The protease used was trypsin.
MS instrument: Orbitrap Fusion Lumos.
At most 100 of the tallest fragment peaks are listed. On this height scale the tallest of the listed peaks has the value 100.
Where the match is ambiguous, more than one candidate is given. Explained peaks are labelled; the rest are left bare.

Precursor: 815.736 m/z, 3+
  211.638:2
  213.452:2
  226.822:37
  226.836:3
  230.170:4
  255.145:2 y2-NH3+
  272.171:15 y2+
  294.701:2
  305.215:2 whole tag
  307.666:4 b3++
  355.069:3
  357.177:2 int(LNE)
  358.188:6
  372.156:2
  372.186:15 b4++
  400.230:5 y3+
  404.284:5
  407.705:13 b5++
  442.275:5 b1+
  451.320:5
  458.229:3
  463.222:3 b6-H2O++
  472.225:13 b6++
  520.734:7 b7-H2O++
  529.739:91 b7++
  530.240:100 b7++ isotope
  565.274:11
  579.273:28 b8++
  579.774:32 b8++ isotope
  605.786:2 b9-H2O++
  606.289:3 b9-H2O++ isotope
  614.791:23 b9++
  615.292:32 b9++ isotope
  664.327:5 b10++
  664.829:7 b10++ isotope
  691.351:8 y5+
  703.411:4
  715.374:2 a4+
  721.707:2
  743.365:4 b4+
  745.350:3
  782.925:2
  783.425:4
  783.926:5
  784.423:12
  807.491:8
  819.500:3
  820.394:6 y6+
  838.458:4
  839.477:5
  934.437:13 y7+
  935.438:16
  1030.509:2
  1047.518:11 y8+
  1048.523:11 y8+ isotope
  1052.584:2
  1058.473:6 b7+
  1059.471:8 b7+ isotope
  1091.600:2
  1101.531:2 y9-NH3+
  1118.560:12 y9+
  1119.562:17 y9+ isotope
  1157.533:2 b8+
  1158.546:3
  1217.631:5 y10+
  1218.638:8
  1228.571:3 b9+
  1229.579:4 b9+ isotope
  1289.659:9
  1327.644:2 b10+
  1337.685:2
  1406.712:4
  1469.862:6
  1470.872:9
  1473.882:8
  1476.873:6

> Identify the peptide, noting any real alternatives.
[TMTpro]-HDGEAEDVAVALNEQYQPR, almost certain, 99%